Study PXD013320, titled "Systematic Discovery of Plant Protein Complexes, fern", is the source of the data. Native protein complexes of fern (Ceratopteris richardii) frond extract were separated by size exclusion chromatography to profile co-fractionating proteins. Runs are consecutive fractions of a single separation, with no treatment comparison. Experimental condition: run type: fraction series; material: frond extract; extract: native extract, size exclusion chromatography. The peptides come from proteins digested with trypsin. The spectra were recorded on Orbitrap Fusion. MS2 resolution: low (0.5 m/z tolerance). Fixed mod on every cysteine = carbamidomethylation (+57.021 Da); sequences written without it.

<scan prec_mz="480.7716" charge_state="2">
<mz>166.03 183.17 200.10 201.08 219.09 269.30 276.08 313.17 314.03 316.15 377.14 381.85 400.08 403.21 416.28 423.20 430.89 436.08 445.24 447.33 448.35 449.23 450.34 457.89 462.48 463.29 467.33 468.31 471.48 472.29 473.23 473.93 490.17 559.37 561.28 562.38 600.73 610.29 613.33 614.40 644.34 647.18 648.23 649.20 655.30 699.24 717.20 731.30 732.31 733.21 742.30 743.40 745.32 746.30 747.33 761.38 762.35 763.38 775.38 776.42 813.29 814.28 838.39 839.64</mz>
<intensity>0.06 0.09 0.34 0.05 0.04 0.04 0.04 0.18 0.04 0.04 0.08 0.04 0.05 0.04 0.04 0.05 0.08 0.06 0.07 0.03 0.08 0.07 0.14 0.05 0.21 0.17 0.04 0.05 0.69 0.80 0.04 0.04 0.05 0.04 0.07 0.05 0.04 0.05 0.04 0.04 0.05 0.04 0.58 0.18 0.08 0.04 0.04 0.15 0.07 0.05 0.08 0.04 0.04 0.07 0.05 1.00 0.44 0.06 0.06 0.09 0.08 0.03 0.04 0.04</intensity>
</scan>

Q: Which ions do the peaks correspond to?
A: y2 +EK at 276.08, y3 +T at 377.14, y4 +L at 490.17, y5 +A at 561.28, y6 +S at 648.23, y7 +I at 761.38, b2 +AQ at 200.10, b3 +I at 313.17, b4 +S at 400.08, b2-NH3 at 183.17, precursor-H2O++ at 471.48, y6 13C at 649.20, y7 13C at 762.35

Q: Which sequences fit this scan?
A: AQISALTEK
Confidence in the match: firm

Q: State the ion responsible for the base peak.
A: m/z 761.38 = y7; the last 7 residues (ISALTEK), charge 1+.